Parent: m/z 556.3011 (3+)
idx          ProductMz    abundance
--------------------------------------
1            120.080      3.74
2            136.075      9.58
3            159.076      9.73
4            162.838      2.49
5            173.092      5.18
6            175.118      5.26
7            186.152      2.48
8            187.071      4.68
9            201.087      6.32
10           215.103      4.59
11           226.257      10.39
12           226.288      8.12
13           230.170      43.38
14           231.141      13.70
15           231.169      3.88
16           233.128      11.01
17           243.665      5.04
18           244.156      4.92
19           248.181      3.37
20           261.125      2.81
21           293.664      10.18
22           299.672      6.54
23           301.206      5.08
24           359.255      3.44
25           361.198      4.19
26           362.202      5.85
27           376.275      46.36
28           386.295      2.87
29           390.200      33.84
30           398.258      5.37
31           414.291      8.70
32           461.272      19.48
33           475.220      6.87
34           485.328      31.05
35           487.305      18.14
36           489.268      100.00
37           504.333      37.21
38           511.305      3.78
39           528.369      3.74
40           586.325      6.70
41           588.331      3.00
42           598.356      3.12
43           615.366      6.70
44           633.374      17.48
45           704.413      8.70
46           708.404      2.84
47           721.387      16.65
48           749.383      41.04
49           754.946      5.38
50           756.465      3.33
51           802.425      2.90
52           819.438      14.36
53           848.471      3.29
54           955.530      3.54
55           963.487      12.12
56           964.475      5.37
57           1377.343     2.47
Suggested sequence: [+229.1629]-C[+57.0215]VPYVDAEQK[+229.1629] (near certain, 99%)
Modified residues: a TMT 6/10/11-plex tag on the N-terminus, carbamidomethylation on C1 and a TMT 6/10/11-plex tag on K10; Chemical formula: C68[13C]8H121N15[15N]2O22S; Monoisotopic mass: 1665.8802 Da; Protein: Disintegrin and metalloproteinase domain-containing protein 17 (ADAM17, P78536); Position in protein: 611-620; Protein's organism: Homo sapiens
Fragment ions:
136.075: immonium Y
159.076: internal-DA-CO
173.092: internal-AE-CO
187.071: internal-DA
201.087: internal-AE
215.103: internal-VD
230.170: intact tag
233.128: internal-PY-CO
244.156: y2-NH3^2+
261.125: internal-PY
361.198: y7^3+
362.202: a1
376.275: y1
390.200: b1
461.272: a2
475.220: internal-PYVD
487.305: y2-NH3
489.268: b2
504.333: y2
586.325: b3
615.366: y3-H2O
633.374: y3
704.413: y4
721.387: a4
749.383: b4
819.438: y5
963.487: b6

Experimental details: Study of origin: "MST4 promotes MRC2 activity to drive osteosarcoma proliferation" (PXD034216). Source species: Homo sapiens. Recorded for this sample: strain: SaOS-2; material: osteosarcoma cells; tmt mix: MST4 overexpression and empty vector control, three replicates each. The peptides result from digestion with trypsin. Fragmentation: HCD; instrument: Orbitrap Fusion.